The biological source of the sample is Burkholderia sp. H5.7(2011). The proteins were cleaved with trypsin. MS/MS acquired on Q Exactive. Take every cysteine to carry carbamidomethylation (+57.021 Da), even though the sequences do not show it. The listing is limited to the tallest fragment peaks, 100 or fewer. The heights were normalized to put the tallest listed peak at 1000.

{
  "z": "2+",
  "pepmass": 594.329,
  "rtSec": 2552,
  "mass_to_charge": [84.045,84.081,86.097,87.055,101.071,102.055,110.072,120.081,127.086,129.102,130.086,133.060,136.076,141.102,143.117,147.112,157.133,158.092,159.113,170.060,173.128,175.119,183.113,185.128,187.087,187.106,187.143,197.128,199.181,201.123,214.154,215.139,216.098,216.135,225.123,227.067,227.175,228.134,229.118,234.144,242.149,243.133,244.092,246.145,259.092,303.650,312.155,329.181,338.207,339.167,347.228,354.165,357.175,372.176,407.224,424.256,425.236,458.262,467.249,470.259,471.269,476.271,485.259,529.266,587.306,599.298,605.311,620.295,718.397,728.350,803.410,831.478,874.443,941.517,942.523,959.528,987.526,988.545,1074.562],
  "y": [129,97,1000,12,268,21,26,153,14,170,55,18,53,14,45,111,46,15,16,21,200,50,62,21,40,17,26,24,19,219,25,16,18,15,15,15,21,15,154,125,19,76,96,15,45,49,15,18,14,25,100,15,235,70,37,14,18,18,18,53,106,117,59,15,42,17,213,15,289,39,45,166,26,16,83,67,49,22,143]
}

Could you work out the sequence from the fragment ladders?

Converting the precursor at m/z 594.329 (2+) to neutral mass gives 1186.643 Da.

Starting from water plus a proton (19.018), the y series reads from the C-terminus:
y1 147.112: +128.094 = K
y2 234.144: +87.032 = S
y3 347.228: +113.084 = L/I
y4 476.271: +129.043 = E
y5 605.311: +129.040 = E
y6 718.397: +113.086 = L/I
y7 831.478: +113.081 = L/I
y8 959.528: +128.050 = Q
y9 1074.562: +115.034 = D
Step from the last y ion to MH+: 113.09 = L/I

b ions: N-terminus first, starting mass one proton (1.007):
b2 229.118: +228.111 = tentatively D + L/I, or E + V, or M + P, order unknown
b3 357.175: +128.057 = Q
b4 470.259: +113.084 = L/I

For the matched peptide, IDQLLEELSK, the calculated mass is 1186.645 Da. The ladders do not distinguish L from I.

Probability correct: 99%
What each peak is:
imm E-H2O	84.05
imm K-NH3	84.08
imm L/I	86.10
imm Q	101.07
imm E	102.06
y1-H2O	129.10
y1-NH3	130.09
y1	147.11
LL-CO internal	199.18
a2	201.12
QL-CO internal	214.15
LE-CO internal	215.14
DQ-CO internal	216.10
y2-H2O	216.14
LE-H2O internal	225.12
LL internal	227.18
b2	229.12
y2	234.14
QL internal	242.15
LE internal	243.13
DQ internal	244.09
EE internal	259.09
a3	329.18
b3-H2O	339.17
y3	347.23
LEE-H2O internal	354.17
b3	357.18
LEE internal	372.18
y4-H2O	458.26
b4	470.26
y8-H2O++	471.27
y4	476.27
LLEE internal	485.26
y9-NH3++	529.27
y5-H2O	587.31
y5	605.31
y6	718.40
y7	831.48
y8	959.53
y9	1074.56